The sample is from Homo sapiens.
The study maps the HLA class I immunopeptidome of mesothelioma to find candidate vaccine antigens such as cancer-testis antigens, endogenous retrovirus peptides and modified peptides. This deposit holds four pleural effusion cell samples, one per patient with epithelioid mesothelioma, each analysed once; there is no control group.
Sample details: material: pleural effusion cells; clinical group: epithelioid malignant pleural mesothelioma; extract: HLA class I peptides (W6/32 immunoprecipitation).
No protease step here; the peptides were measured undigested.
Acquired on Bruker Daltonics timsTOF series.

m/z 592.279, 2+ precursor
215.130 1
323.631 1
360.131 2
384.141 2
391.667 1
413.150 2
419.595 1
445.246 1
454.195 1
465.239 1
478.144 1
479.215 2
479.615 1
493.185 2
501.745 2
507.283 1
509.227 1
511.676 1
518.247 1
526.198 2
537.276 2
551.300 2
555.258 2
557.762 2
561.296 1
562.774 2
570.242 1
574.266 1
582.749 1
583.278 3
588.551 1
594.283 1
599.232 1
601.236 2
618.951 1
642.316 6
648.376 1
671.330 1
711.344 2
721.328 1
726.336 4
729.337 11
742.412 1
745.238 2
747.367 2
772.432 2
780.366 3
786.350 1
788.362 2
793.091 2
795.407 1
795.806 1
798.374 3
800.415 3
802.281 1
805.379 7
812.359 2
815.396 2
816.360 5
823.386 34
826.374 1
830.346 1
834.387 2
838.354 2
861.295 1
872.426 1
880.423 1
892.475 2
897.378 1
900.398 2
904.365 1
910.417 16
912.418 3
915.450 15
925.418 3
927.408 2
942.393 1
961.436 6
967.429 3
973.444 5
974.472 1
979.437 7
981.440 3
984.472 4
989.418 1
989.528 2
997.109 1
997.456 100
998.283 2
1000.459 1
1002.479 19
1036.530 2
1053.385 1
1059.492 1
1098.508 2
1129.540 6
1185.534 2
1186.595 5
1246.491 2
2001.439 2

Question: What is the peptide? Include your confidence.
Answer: SVSSPRSVDSY - 0.99

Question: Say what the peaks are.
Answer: 384.141 [y3]; 501.745 [b10^2]; 570.242 [y5]; 583.278 [prec-18^2]; 642.316 [internal PRSVDS]; 726.336 [y6]; 772.432 [a8]; 800.415 [b8]; 805.379 [y7-18]; 823.386 [y7]; 910.417 [y8]; 915.450 [b9]; 974.472 [a10]; 979.437 [y9-18]; 984.472 [b10-18]; 997.456 [y9]; 1002.479 [b10]

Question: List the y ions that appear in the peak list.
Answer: y3, y5, y6, y7, y8 and y9.

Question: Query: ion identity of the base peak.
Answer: It is y9 at m/z 997.456: the last 9 residues (SSPRSVDSY), charge 1+.